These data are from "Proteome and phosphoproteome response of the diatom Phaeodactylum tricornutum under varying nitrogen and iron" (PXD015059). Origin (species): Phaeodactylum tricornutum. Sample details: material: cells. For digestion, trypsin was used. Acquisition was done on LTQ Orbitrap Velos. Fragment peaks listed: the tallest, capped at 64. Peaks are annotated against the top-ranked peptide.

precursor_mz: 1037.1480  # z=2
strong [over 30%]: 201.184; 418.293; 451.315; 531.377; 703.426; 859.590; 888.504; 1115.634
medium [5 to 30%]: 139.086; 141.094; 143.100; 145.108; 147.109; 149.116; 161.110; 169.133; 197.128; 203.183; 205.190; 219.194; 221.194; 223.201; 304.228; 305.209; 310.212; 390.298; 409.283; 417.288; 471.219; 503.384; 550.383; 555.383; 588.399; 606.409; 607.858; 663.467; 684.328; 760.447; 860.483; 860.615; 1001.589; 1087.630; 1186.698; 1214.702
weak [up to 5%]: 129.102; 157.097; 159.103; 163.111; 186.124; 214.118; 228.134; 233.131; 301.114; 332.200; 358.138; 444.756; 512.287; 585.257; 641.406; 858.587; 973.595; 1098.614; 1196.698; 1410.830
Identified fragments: y1 at 451.315; y2 at 550.383; y3 at 663.467; y5 at 859.590; b1 at 418.293; b2 at 531.377; b3 at 588.399; b4 at 703.426; b5 at 760.447; b6 at 888.504; b7 at 1001.589; b8 at 1115.634; b9 at 1214.702; b11 at 1410.830; b8-NH3 at 1098.614; b9-H2O at 1196.698; a1 at 390.298; a2 at 503.384; a7 at 973.595; a8 at 1087.630; a9 at 1186.698; internal VP-CO at 169.133; internal NV-CO at 186.124; internal VP at 197.128; internal NV at 214.118; internal IN at 228.134; internal N[Deamidated]GQ at 301.114; internal PVI at 310.212; intact tag at 305.209
Suggested sequence: [iTRAQ8plex]-LLGN[Deamidated]GQINVPVIVK[iTRAQ8plex]
ID confidence: almost certain
Elemental formula: C81[13C]14H165N23[15N]2O25
Explained intensity: 66%
Protein match: Large ribosomal subunit protein uL15/eL18 domain-containing protein (PTTT1_LOCUS5168, A0A8J9WZ82)
Precursor neutral mass: 2072.281 Da
Stretches of unproven order: P10-V11